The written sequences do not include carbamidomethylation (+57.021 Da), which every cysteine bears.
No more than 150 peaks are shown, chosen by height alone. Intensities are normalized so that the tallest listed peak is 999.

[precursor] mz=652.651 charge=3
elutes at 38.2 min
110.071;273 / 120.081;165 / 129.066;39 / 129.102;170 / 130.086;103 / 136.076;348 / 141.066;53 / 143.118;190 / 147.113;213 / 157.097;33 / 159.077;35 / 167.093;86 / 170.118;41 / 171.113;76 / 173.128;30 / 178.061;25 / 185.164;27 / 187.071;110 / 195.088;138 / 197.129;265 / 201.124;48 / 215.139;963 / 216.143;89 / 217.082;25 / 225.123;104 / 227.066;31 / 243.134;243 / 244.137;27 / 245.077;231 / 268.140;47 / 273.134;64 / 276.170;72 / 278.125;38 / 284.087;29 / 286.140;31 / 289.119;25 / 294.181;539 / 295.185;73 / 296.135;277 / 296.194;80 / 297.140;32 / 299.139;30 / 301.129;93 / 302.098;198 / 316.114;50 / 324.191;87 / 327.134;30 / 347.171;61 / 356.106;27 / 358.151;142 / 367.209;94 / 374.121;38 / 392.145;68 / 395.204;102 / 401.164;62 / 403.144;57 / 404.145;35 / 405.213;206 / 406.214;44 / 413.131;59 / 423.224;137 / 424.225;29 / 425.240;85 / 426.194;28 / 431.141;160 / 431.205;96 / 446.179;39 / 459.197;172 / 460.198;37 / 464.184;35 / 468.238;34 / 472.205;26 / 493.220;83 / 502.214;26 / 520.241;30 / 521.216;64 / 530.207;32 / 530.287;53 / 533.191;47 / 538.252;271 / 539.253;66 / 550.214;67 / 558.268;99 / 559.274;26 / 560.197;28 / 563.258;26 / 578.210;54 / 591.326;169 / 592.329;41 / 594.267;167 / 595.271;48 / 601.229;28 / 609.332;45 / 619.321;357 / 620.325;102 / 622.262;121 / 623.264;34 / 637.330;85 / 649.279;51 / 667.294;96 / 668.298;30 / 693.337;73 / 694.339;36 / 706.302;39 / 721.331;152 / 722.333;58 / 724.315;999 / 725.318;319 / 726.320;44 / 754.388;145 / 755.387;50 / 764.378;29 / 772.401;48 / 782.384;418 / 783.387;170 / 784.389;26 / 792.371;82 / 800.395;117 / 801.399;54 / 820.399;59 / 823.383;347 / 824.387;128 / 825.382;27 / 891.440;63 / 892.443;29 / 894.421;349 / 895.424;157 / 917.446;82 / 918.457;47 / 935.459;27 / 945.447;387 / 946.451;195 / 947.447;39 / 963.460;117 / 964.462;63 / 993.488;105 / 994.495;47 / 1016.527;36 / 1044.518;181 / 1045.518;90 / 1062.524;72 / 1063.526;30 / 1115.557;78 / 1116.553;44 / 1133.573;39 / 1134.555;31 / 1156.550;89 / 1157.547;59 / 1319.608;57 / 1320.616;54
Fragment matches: 147.113: y1+ +K, 294.181: y2+ +F, 423.224: y3+ +E, 538.252: y4+ +D, 667.294: y5+ +E, 724.315: y6+ +G, 823.383: y7+ +V, 894.421: y8+ +A, 993.488: y9+ +V, 1156.550: y10+ +Y, 1319.608: y11+ +Y, 243.134: b2+ +EL, 637.330: b6+, 800.395: b7+ +Y, 963.460: b8+ +Y, 1062.524: b9+ +V, 1133.573: b10+ +A, 129.102: y1-H2O+, 130.086: y1-NH3+, 276.170: y2-H2O+, 405.213: y3-H2O+, 520.241: y4-H2O+, 649.279: y5-H2O+, 706.302: y6-H2O+, 225.123: b2-H2O+, 324.191: b3-H2O+, 425.240: b4-H2O+, 619.321: b6-H2O+, 782.384: b7-H2O+, 945.447: b8-H2O+, 1044.518: b9-H2O+, 1115.557: b10-H2O+, 215.139: a2+, 609.332: a6+, 772.401: a7+, 935.459: a8+, 141.066: internal TG-H2O, 143.118: internal VA-CO, 157.097: internal VG, 159.077: internal TG, 167.093: internal GH-CO, 171.113: internal VA, 173.128: internal VT-CO, 187.071: internal GE, 195.088: internal GH, 201.124: internal VT, 217.082: internal ED-CO, 227.066: internal ED-H2O, 245.077: internal ED, 273.134: internal HY-CO, 278.125: internal TGH-H2O, 284.087: internal GED-H2O, 286.140: internal VGE, 296.135: internal TGH, 299.139: internal YY-CO, 301.129: internal HY, 302.098: internal GED, 327.134: internal YY, 356.106: internal EDE-H2O, 358.151: internal GHY, 374.121: internal EDE, 392.145: internal DEF, 395.204: internal VTGH, 401.164: internal VGED, 431.141: internal GEDE, 459.197: internal TGHY, 521.216: internal GHYY, 563.258: internal HYYV, 110.071: imm H, 120.081: imm F, 136.076: imm Y, 216.143: a2+ M+1, 244.137: b2+ M+1, 295.185: y2+ M+1, 297.140: internal TGH M+1, 406.214: y3-H2O+ M+1, 424.225: y3+ M+1, 460.198: internal TGHY M+1, 539.253: y4+ M+1, 620.325: b6-H2O+ M+1, 668.298: y5+ M+1, 725.318: y6+ M+1, 726.320: y6+ M+2, 783.387: b7-H2O+ M+1, 784.389: b7-H2O+ M+2, 801.399: b7+ M+1, 824.387: y7+ M+1, 895.424: y8+ M+1, 946.451: b8-H2O+ M+1, 947.447: b8-H2O+ M+2, 964.462: b8+ M+1, 994.495: y9+ M+1, 1045.518: b9-H2O+ M+1, 1063.526: b9+ M+1, 1116.553: b10-H2O+ M+1, 1157.547: y10+ M+1, 1320.616: y11+ M+1
Leading candidate: ELVTGHYYVAVGEDEFK (prob. 0.99)
Mods: none
Calculated mass: 1954.9313 Da
Intensity explained: 80%
Bonds covered: 12 of 16

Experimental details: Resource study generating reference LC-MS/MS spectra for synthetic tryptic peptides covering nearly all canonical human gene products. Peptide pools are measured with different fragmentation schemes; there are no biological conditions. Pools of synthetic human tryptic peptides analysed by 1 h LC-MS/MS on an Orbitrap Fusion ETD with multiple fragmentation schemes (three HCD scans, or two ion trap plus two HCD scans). Recorded for this sample: run type: standard. Note that fragmentation was by HCD. No biological sample was used; the peptides were synthesised.